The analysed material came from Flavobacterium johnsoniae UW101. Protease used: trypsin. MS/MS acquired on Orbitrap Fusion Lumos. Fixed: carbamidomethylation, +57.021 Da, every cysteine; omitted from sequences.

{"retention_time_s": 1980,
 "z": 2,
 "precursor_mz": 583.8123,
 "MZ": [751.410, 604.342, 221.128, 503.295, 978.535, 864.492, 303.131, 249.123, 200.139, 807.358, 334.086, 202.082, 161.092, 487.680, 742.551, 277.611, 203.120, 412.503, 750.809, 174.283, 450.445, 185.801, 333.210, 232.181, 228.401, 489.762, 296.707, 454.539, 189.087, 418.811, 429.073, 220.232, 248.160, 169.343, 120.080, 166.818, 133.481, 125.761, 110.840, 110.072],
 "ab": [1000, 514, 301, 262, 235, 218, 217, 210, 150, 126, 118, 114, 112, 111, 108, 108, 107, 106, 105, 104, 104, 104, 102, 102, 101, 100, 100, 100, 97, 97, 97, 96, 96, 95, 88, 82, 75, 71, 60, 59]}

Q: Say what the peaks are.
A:
- y5, 503.30
- y6, 604.34
- y7, 751.41
- y8, 864.49
- y9, 978.54
- b2, 189.09
- b3, 303.13
- a2, 161.09
- int SN, 202.08
- int FT-CO, 221.13
- int FT, 249.12
- immonium F, 120.08

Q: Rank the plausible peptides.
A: TSNLFTGLSAR, probability 99%

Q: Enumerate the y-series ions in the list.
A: y5, y6, y7, y8 and y9.